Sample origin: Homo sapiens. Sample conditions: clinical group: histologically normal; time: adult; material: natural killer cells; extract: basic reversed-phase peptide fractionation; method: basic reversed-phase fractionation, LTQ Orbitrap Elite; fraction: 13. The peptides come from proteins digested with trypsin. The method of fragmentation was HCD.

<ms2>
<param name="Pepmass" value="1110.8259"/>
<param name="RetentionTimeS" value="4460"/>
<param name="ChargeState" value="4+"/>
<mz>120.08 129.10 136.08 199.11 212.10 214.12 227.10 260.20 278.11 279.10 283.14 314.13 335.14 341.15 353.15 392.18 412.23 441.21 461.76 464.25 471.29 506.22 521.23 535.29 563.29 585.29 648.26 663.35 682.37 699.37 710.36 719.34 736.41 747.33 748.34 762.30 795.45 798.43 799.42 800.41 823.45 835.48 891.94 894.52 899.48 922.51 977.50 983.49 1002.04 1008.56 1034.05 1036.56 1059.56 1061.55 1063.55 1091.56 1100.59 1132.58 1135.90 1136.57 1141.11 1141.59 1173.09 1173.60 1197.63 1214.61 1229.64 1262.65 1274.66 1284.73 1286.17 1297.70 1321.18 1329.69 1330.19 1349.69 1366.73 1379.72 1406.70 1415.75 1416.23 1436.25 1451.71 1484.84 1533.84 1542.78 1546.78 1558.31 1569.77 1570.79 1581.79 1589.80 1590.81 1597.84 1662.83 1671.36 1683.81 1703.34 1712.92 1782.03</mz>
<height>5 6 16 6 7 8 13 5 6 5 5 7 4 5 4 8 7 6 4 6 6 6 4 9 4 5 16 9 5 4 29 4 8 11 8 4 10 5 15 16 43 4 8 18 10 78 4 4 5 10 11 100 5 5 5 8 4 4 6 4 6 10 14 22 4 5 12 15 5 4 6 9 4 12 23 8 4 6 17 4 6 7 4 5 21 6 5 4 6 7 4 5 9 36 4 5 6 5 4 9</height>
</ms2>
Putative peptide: RVYGSFLVNPESGYNVSLLYDLENLPASKDSIVHQAGM[+15.9949]LK [secure, 99%]
PTMs: oxidation on M38
Molecular formula: C199H311N51O62S
Matched intensity: 80%
Bonds covered: 25 of 39
Organism: Homo sapiens
Ions assigned:
b2-NH3++ 120.08
y1-H2O+ 129.10
imm Y 136.08
internal-PE-CO 199.11
internal-NP 212.10
internal-VN 214.12
internal-PE 227.10
y2+ 260.20
internal-YN 278.11
internal-YD 279.10
internal-PES 314.13
internal-GYN 335.14
internal-NPE 341.15
internal-LYD 392.18
b7++ 412.23
b8++ 461.76
y4+ 464.25
y5-CH4SO+ 471.29
y5+ 535.29
b5+ 563.29
internal-PESGYN 648.26
y6+ 663.35
a6+ 682.37
b6+ 710.36
y7-CH4SO+ 736.41
a7+ 795.45
y15++ 799.42
y7+ 800.41
b7+ 823.45
y8-CH4SO+ 835.48
b16++ 891.94
a8+ 894.52
y8+ 899.48
b8+ 922.51
y18++ 977.50
b18-NH3++ 983.49
y19-CH4SO++ 1002.04
a9+ 1008.56
y19++ 1034.05
b9+ 1036.56
y20-CH4SO++ 1059.56
y20++ 1091.56
y21++ 1173.09
y32+++ 1173.60
y22-CH4SO++ 1197.63
y11+ 1214.61
y22++ 1229.64
b11+ 1262.65
y23++ 1286.17
y24-CH4SO++ 1297.70
y24-NH3++ 1321.18
y24++ 1329.69
y24++ 13C 1330.19
b12+ 1349.69
b13+ 1406.70
y26++ 1436.25
y15-CH4SO+ 1533.84
b14+ 1569.77
b14+ 13C 1570.79
y29++ 1589.80
y15+ 1597.84
b30-NH3++ 1662.83
b15+ 1683.81